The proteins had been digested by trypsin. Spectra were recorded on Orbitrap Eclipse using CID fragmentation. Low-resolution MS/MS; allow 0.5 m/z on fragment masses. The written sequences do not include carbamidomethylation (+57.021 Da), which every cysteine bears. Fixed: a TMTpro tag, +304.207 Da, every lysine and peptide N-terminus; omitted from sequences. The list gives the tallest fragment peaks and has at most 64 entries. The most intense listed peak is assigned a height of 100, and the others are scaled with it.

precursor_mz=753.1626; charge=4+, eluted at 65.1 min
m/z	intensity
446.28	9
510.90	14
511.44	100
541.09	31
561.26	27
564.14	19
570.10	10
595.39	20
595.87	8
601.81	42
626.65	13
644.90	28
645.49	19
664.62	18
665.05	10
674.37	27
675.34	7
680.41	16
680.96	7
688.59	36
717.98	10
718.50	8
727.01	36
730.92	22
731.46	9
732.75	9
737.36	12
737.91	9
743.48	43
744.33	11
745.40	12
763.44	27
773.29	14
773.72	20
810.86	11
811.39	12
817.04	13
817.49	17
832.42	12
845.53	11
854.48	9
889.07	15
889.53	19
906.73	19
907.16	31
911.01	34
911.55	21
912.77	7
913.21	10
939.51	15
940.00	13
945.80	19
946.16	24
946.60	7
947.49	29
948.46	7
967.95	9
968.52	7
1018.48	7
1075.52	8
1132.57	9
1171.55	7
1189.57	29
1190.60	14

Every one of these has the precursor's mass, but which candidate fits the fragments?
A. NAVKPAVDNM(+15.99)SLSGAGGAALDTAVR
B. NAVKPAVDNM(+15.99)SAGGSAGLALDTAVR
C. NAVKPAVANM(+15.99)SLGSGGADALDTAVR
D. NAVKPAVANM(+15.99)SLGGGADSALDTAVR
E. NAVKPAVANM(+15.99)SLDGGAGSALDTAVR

The answer is NAVKPAVANM(+15.99)SLGGGADSALDTAVR, option D. A count of matched b and y ions gives 10 for A, 11 for B, 17 for C, 21 for D and 17 for E.

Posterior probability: 99%
Identified fragments: y4 = 446.28, y5 = 561.26, y6 = 674.37, y7 = 745.40, y8 = 832.42, y9 = 947.49, y10 = 1018.48, y11 = 1075.52, y12 = 1132.57, y13 = 1189.57, b4++ = 511.44, b7++ = 644.90, b8++ = 680.41, b11++ = 854.48, b13++ = 939.51, b14++ = 967.95, y13-H2O = 1171.55, y13++ or b6++ = 595.39, y19++ or b12++ = 911.01, y6 M+1 = 675.34, y9 M+1 = 948.46, y13 M+1 = 1190.60